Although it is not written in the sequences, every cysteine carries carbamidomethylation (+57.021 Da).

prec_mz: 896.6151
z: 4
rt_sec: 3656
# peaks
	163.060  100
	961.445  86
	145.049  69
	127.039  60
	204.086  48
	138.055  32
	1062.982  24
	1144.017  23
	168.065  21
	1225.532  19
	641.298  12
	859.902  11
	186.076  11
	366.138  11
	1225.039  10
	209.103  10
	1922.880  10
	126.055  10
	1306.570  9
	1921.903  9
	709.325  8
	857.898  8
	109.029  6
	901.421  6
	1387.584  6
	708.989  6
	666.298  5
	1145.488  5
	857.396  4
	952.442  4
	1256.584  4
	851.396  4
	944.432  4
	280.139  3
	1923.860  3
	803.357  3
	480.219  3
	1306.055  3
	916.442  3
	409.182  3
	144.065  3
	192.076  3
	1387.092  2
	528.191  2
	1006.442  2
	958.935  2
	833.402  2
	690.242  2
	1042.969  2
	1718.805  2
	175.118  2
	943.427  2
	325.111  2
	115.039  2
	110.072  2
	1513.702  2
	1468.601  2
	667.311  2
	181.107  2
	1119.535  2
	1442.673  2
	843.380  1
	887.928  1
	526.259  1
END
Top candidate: AHAEAWHLYN[Glycan:HexNAc2Hex9]STYR, 90%
Monoisotopic mass: 3582.4303 Da | Precursor mass error: +0.3 ppm | Explained intensity: 51% | Bond coverage: 9 of 13 | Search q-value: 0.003 | Protein's organism: Mus musculus
Identified fragments: immonium H (110.072) | oxonium HexNAc fragment (138.055) | oxonium HexNAc fragment (144.065) | oxonium HexNAc-2H2O (168.065) | y1+ (175.118) | a2+ (181.107) | oxonium HexNAc-H2O (186.076) | oxonium HexNAc (204.086) | b2+ (209.103) | b3+ (280.139) | oxonium HexHexNAc (366.138) | b4+ (409.182) | b5+ (480.219) | y4+ (526.259) | oxonium Hex2HexNAc (528.191) | Y1+++ (641.298) | b6+ (666.298) | Y2+++ (708.989) | Y2+++ isotope (709.325) | b7+ (803.357) | Y0++ (859.902) | b8+ (916.442) | Y1++ (961.445) | Y2++ (1062.982) | Y3++ (1144.017) | Y4++ (1225.039) | Y4++ isotope (1225.532) | Y5++ (1306.055) | Y0+ (1718.805)

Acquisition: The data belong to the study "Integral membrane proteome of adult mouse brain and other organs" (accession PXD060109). The sample was obtained from Mus musculus. Sample details: genotype: wild type; material: intestine; extract: integral membrane fraction (carbonate-extracted); time: adult. Protease for the digest: trypsin.